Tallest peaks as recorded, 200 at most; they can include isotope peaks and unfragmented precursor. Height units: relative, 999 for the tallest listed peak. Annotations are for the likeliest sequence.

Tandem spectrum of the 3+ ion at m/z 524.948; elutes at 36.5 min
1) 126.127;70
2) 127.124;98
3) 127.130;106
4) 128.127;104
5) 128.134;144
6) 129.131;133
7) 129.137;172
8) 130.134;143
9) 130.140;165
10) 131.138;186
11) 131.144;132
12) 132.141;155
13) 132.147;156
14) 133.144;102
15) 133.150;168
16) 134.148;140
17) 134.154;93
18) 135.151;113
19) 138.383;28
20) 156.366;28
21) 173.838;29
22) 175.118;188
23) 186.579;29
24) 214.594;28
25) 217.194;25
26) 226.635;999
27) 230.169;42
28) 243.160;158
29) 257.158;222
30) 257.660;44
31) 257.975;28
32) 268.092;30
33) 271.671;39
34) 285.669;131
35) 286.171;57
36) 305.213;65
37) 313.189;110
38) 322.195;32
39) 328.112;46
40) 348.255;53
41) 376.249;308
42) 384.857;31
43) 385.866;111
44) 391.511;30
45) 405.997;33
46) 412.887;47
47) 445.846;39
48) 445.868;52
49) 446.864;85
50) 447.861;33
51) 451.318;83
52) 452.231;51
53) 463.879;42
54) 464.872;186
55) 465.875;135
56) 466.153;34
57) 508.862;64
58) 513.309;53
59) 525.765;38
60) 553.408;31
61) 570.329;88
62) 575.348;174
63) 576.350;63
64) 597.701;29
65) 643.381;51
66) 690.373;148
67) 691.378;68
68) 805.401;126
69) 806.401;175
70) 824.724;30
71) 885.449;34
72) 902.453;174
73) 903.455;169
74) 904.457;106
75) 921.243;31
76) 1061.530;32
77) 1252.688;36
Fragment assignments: [(175.118, "y1 +R"), (575.348, "y5"), (690.373, "y6 +D"), (805.401, "y7 +D"), (902.453, "y8 +P"), (376.249, "b1 +[TMTpro]-A"), (513.309, "b2 +H"), (257.158, "b2^2+"), (570.329, "b3 +G"), (285.669, "b3^2+"), (348.255, "a1"), (328.112, "int(PDD)"), (305.213, "cleaved tag"), (126.127, "tag reporter"), (127.124, "tag reporter"), (127.130, "tag reporter"), (128.127, "tag reporter"), (128.134, "tag reporter"), (129.131, "tag reporter"), (129.137, "tag reporter"), (130.134, "tag reporter"), (130.140, "tag reporter"), (131.138, "tag reporter"), (131.144, "tag reporter"), (132.141, "tag reporter"), (132.147, "tag reporter"), (133.144, "tag reporter"), (133.150, "tag reporter"), (134.148, "tag reporter"), (134.154, "tag reporter"), (135.151, "tag reporter"), (257.660, "b2^2+ iso1"), (286.171, "b3^2+ iso1"), (576.350, "y5 iso1"), (691.378, "y6 iso1"), (903.455, "y8 iso1"), (904.457, "y8 iso2")]
Hits:
1. [TMTpro]-AHGTPDDSSLLR | very strong
Modified residues: a TMTpro tag on the N-terminus
Molecular formula: C60[13C]7H110N18[15N]2O23
Theoretical neutral mass: 1571.8228 Da
Matched intensity: 60%
Bond coverage: 8 of 11
Organism: Mus musculus
Precursor neutral mass: 1571.822 Da

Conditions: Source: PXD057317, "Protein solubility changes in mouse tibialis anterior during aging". The sample was taken from Mus musculus. Tissue fractions run on short SDS gels, in-gel trypsin digestion, 18-plex TMT labelling, pooled, basic pH reverse-phase HPLC fractionation, nano C18 LC-MS/MS (90 min) on Orbitrap Exploris 480, data-dependent HCD. The sample: material: tibialis anterior muscle; fraction: 42. Enzyme: trypsin. Measured on Orbitrap Exploris 480 (HCD).